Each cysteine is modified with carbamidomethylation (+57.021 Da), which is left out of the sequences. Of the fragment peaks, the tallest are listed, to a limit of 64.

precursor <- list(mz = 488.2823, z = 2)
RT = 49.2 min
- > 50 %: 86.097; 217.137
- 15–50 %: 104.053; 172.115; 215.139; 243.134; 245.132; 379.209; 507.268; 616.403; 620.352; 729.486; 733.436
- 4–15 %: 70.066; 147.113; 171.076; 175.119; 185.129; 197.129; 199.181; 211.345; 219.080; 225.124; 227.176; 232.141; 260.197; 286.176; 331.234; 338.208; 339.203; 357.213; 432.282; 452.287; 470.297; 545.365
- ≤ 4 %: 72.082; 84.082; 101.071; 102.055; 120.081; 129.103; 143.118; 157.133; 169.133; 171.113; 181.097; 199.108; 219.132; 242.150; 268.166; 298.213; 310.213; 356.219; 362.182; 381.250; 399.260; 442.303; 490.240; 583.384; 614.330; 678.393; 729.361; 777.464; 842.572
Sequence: ELLLQFGR (prob. 90%)
Elemental formula: C45H74N12O12
Intensity explained: 39%
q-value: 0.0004
From protein: Type I site-specific deoxyribonuclease chain R (sll8049, Q6ZE43)
Residues: 179-186
Species: Synechocystis sp.
Labelled peaks: 86.097 -> imm. L/I | 101.071 -> imm. Q | 102.055 -> a1 | 120.081 -> imm. F | 175.119 -> y1 | 215.139 -> a2 | 225.124 -> b2-H2O | 232.141 -> y2 | 243.134 -> b2 | 338.208 -> b3-H2O | 356.219 -> b3 | 362.182 -> y3-NH3 | 379.209 -> y3 | 490.240 -> y4-NH3 | 507.268 -> y4 | 620.352 -> y5 | 733.436 -> y6

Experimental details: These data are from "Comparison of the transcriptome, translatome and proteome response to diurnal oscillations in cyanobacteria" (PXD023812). Derived from Synechocystis sp. PCC 6803 substr. GT-I. Experimental condition: strain: PCC 6803 substrain GT-I; material: cells; medium: BG-11; setting: turbidostat photobioreactor, artificial day-night light regime, 7% CO2. The peptides result from digestion with trypsin. These are HCD spectra acquired on Q Exactive HF.